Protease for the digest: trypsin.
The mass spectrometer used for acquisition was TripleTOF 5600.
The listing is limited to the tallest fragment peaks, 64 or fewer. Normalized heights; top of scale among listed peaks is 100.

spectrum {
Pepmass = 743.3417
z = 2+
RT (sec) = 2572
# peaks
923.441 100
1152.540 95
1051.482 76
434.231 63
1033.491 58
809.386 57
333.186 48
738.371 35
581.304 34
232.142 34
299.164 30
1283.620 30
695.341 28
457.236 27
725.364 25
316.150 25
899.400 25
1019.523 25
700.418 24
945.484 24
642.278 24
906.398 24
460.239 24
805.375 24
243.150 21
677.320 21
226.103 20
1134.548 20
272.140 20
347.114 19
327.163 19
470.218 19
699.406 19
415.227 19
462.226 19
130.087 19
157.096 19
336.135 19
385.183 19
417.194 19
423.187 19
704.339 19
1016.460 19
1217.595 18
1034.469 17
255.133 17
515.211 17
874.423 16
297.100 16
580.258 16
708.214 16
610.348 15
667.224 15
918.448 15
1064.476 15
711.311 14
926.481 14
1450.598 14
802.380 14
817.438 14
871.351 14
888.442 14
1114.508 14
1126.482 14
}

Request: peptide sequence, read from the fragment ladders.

With a charge of 2+, the precursor at m/z 743.3417 amounts to 1484.669 Da as a neutral molecule.

y series, C-terminal residue first, counted from water plus a proton (19.018):
y2 232.142: +213.124 = a gap that fits G + R, or N + V (order open)
y3 333.186: +101.044 = T
y4 434.231: +101.045 = T
y5 581.304: +147.073 = F
y6 695.341: +114.037 = N
y7 809.386: +114.045 = N
y8 923.441: +114.055 = N
y9 1051.482: +128.041 = Q
y10 1152.540: +101.058 = T
Interval from the last y ion to the full peptide (MH+): 333.14 = a gap that fits F + W (order open)

From these steps alone: {333.14}TQNNNFTT{213.124}.

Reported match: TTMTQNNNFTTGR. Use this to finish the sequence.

Gap 333.14 -> TTM (333.136)
Gap 213.124 -> GR (213.123)
Calculated mass 1484.668 Da; observed 1484.669 Da.

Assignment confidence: secure, 99%
Fragment ions:
  923.441 y8
  1152.540 y10
  1051.482 y9
  434.231 y4
  1033.491 y9-H2O
  809.386 y7
  333.186 y3
  581.304 y5
  232.142 y2
  695.341 y6
  906.398 y8-NH3
  1134.548 y10-H2O
  462.226 y8++
  1034.469 y9-NH3